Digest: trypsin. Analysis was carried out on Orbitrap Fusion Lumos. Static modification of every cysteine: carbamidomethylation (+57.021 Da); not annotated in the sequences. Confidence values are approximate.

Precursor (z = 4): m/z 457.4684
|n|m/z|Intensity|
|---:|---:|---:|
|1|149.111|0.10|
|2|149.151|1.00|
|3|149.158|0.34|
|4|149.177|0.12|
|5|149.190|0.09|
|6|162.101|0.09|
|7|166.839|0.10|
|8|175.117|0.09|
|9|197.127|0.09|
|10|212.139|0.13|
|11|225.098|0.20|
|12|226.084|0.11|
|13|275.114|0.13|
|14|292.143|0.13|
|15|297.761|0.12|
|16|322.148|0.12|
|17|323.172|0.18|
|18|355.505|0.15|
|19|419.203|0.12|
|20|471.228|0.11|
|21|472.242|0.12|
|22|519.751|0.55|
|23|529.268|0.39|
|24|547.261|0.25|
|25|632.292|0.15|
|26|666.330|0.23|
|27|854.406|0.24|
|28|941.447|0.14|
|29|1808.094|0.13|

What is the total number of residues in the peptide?
17 residues long.

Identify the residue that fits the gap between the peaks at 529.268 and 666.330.
The gap is 137.062, which matches histidine (H), residue mass 137.059.

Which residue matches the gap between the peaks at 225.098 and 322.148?
The two peaks differ by 97.050; this matches proline (P), residue mass 97.053.

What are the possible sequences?
HSPPQQNPSSTHGPAER
Confidence: 99%
Alternative assignments: none

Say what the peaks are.
- y1, 175.117
- b2, 225.098
- b3, 322.148
- internal-PPQ, 323.172
- b4, 419.203
- y9²⁺, 471.228
- y4, 472.242
- y10²⁺, 519.751
- y5, 529.268
- b5, 547.261
- y12-NH3²⁺, 632.292
- y6, 666.330
- y8, 854.406
- y9, 941.447

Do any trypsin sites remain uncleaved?
No missed cleavages.

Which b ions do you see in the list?
b2, b3, b4 and b5.